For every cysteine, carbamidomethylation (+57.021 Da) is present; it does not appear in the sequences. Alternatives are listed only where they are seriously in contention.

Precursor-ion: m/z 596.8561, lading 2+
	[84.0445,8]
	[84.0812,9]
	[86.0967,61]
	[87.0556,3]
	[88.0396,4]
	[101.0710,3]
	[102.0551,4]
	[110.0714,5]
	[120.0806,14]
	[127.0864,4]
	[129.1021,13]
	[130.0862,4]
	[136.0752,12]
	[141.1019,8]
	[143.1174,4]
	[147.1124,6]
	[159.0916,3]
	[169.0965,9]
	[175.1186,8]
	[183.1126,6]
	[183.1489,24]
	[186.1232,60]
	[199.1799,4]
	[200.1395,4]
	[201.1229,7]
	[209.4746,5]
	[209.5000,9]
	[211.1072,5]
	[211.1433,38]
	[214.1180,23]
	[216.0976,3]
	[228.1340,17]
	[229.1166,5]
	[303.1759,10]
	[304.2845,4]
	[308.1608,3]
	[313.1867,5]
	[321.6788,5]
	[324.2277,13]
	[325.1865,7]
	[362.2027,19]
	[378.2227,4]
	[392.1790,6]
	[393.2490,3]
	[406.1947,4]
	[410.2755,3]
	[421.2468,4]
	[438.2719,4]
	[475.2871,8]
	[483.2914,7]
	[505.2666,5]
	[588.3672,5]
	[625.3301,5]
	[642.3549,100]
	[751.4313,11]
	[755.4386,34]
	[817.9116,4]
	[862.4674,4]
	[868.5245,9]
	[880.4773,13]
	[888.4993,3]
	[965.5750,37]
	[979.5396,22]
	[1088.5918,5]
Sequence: INPLLPLEQR (prob. 0.99)
Mods: none
Elemental formula: C54H93N15O15
Theoretical neutral mass: 1191.6976 Da
Intensity explained: 55%
Bond coverage: 6 of 9
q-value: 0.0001
Protein: GDA1/CD39 (Nucleoside phosphatase) family protein (TGGT1_277720, S7V0B7)
Position in protein: 604-613
Precursor neutral mass: 1191.698 Da
Stretches of unproven order: I1-N2, P6-E8
Assigned peaks:
175.12,y(1) +R
303.18,y(2) +Q
642.35,y(5) +PLE
321.68,y(5)++
755.44,y(6) +L
378.22,y(6)++
868.52,y(7) +L
965.58,y(8) +P
483.29,y(8)++
228.13,b(2) +IN
325.19,b(3) +P
438.27,b(4) +L
625.33,y(5)-NH3
211.11,b(2)-NH3
308.16,b(3)-NH3
421.25,b(4)-NH3
200.14,a(2)
410.28,a(4)
183.15,PL-CO internal
211.14,PL internal
324.23,PLL internal
84.04,E-H2O immonium
86.10,L/I immonium
87.06,N immonium
101.07,Q immonium
102.06,E immonium
Probable second peptide in the scan: NVVEYLISQK/2 at m/z 596.83, with y(1) 147.11, b(2) 214.12, b(3) 313.19, y(3) 362.20, y(4) 475.29, y(5) 588.37, y(6) 751.43, y(7) 880.48, y(8) 979.54

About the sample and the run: The sample is from Toxoplasma gondii GT1. Tachyzoite lysates immunoprecipitated with anti-HA (Protein A beads); inputs urea/trypsin digested, IPs digested with iST kit (Trypsin/LysC); nanoLC C18 90 min gradient on Q Exactive HF, DDA top20 HCD. Sample details: material: tachyzoites. The proteins were cleaved with trypsin.